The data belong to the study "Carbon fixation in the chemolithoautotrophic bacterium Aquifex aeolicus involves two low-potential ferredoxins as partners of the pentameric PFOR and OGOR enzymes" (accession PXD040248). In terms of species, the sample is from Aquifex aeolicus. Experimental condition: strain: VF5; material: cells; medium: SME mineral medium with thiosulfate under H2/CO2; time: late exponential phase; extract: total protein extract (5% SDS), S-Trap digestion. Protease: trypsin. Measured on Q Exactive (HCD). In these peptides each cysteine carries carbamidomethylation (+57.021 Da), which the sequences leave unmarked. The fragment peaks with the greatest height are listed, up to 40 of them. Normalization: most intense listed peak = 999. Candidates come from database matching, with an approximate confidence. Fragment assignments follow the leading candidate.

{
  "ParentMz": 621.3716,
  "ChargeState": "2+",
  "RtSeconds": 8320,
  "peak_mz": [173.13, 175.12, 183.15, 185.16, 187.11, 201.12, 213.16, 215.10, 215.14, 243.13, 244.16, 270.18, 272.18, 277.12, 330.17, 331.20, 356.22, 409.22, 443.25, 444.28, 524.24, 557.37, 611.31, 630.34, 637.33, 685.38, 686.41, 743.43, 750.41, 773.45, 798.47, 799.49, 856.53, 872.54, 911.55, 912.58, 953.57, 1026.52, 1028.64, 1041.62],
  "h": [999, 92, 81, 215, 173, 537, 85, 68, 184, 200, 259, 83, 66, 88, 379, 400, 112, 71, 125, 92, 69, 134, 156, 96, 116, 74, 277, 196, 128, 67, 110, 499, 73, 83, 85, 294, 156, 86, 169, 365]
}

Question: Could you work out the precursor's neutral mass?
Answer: 1240.729 Da, found by subtracting 1.00728 from the m/z and multiplying the difference by 2.

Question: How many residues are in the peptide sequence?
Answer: Length: 11 residues.

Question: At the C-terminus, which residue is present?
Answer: Lysine, symbol K.

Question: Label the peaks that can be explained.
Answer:
244.16 → y2 +PK
331.20 → y3 +S
444.28 → y4 +I
557.37 → y5 +L
686.41 → y6 +E
799.49 → y7 +L
912.58 → y8 +I
1041.62 → y9 +E
201.12 → b2 +SL
330.17 → b3 +E
443.25 → b4 +I
685.38 → b6 +LE
798.47 → b7 +L
911.55 → b8 +I
270.18 → y5-H2O^2+
173.13 → a2
215.14 → internal LE-CO
243.13 → internal LE
356.22 → internal LEI

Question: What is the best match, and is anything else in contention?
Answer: SLEILELISPK
Probability: 99%